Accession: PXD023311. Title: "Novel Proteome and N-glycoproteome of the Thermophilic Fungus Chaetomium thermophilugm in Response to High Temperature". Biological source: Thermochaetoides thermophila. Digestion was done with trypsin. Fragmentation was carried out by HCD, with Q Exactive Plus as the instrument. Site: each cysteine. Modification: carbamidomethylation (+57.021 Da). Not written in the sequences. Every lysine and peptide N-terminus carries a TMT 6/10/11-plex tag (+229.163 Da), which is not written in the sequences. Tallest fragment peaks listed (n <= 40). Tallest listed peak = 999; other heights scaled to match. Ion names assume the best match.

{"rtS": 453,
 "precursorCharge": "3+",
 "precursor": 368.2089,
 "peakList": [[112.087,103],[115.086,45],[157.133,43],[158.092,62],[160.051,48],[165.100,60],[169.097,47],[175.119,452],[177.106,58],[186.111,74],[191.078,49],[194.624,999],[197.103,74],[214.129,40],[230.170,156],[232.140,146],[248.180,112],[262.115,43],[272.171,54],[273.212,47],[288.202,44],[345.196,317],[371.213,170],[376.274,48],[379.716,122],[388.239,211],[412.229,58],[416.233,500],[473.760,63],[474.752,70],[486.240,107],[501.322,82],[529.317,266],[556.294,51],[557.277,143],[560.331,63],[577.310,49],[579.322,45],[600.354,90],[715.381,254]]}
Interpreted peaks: 175.119 is y1 +R, 388.239 is y3 +GR, 194.624 is y3^2, 379.716 is y7^2, 345.196 is b1 +D, 416.233 is b2 +A, 529.317 is b3 +L, 600.354 is b4 +A, 715.381 is b5 +D, 158.092 is y1-NH3, 371.213 is y3-NH3, 186.111 is y3-NH3^2, 486.240 is y4-NH3, 556.294 is y5-H2O, 557.277 is y5-NH3, 501.322 is a3, 214.129 is GR internal, 112.087 is immonium R-NH3, 230.170 is whole tag
First choice: DALADGRR
Probability: 99%
Next best: -
Mods: only the fixed ones; Elemental formula: C42[13C]4H80N15[15N]O15; Monoisotopic mass: 1101.6094 Da; Precursor mass error: -4.1 ppm; Intensity explained: 77%; Bonds covered: 6 of 7; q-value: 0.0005; Protein match: RRM domain-containing protein (CTHT_0055330, G0SBZ4); Taxon: Chaetomium thermophilum; Neutral mass: 1101.605 Da; Residues the ladder does not order: G6-R7